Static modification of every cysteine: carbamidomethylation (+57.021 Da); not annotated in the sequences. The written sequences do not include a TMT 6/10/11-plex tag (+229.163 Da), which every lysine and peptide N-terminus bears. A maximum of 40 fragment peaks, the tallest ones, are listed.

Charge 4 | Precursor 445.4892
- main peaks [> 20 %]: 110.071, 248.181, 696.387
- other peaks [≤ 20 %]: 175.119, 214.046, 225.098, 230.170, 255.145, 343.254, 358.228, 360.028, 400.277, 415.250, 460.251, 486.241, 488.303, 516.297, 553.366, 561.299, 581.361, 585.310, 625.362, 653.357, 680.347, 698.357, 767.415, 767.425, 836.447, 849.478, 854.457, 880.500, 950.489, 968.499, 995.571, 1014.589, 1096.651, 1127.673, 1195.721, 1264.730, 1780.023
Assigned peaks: imm(H) (110.071) | y1 (175.119) | tag ion (230.170) | y2-NH3 (255.145) | b1 (343.254) | y4 (460.251) | a3 (553.366) | y5 (561.299) | b3 (581.361) | y6-H2O (680.347) | b4 (696.387) | y6 (698.357) | b5 (767.425) | b6-H2O (836.447) | b6 (854.457) | b7-H2O (950.489) | b7 (968.499)
Possible peptides:
1) LTHDASNIHTSTPR 99%
Mods: only the fixed ones; Chemical formula: C72[13C]4H124N23[15N]O25; Error: +0.2 ppm; Explained intensity: 55%; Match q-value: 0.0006; Source protein: WD repeat-containing protein 47 (WDR47, O94967); Residues: 531-544; Taxon: Homo sapiens; Precursor neutral mass: 1777.928 Da; Order not fixed by the main ion series: T2-H3, S11-P13

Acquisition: Source organism: Homo sapiens. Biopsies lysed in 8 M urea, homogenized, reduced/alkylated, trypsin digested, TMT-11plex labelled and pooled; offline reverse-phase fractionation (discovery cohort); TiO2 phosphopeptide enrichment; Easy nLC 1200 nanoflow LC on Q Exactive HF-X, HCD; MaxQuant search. Experimental condition: material: esophageal biopsy; multiplexed: Barrett's esophagus, paired adjacent normal and non-Barrett's control biopsies. Proteins were subjected to digestion with trypsin. The instrument used was Q Exactive HF-X. Multiply charged fragments may be listed at their singly charged m/z, since the data were charge-deconvoluted.